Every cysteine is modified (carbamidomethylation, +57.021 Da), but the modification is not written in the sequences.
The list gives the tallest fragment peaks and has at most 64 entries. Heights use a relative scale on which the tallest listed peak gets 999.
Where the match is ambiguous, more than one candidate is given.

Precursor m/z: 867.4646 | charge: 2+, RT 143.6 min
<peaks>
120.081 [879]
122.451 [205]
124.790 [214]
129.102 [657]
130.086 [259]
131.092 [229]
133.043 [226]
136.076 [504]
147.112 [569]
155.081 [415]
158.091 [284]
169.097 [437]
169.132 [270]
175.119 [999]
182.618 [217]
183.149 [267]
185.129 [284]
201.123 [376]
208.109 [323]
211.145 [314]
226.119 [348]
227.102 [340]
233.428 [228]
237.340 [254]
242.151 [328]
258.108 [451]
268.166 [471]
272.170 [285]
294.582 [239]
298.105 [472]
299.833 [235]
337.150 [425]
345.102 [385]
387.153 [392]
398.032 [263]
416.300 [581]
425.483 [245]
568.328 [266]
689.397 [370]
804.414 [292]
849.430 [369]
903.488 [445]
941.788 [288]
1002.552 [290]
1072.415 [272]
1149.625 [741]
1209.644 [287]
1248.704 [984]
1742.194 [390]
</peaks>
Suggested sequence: EADAVVFVVDSADKLR - 99%
Elemental formula: C76H124N20O26 | Backbone bonds with an ion: 9 of 15 | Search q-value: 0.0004 | From protein: ADP-ribosylation factor-like protein 6 (CHLRE_16g664500v5, A8JF99) | Protein positions: 86-101 | Measured neutral mass: 1732.915 Da
Annotated peaks:
<peaks>
120.081 [879] [Imm-F]
122.451 [205] [unknown]
124.790 [214] [unknown]
129.102 [657] [unknown]
130.086 [259] [unknown]
131.092 [229] [unknown]
133.043 [226] [unknown]
136.076 [504] [unknown]
147.112 [569] [unknown]
155.081 [415] [unknown]
158.091 [284] [y1-17]
169.097 [437] [unknown]
169.132 [270] [unknown]
175.119 [999] [y1]
182.618 [217] [unknown]
183.149 [267] [unknown]
185.129 [284] [unknown]
201.123 [376] [unknown]
208.109 [323] [unknown]
211.145 [314] [unknown]
226.119 [348] [unknown]
227.102 [340] [unknown]
233.428 [228] [unknown]
237.340 [254] [unknown]
242.151 [328] [unknown]
258.108 [451] [internal ADA]
268.166 [471] [unknown]
272.170 [285] [unknown]
294.582 [239] [unknown]
298.105 [472] [b3-18]
299.833 [235] [unknown]
337.150 [425] [unknown]
345.102 [385] [unknown]
387.153 [392] [b4]
398.032 [263] [unknown]
416.300 [581] [y3]
425.483 [245] [unknown]
568.328 [266] [unknown]
689.397 [370] [y6]
804.414 [292] [y7]
849.430 [369] [unknown]
903.488 [445] [y8]
941.788 [288] [unknown]
1002.552 [290] [y9]
1072.415 [272] [unknown]
1149.625 [741] [y10]
1209.644 [287] [unknown]
1248.704 [984] [y11]
1742.194 [390] [unknown]
</peaks>

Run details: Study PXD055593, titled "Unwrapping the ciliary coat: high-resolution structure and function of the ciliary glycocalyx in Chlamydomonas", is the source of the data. Sampled organism(s): Chlamydomonas reinhardtii. Sample details: strain: M32; genotype: wild type; material: isolated cilia. Peptides were produced with trypsin as the protease. Run on Q Exactive HF, fragmented with HCD.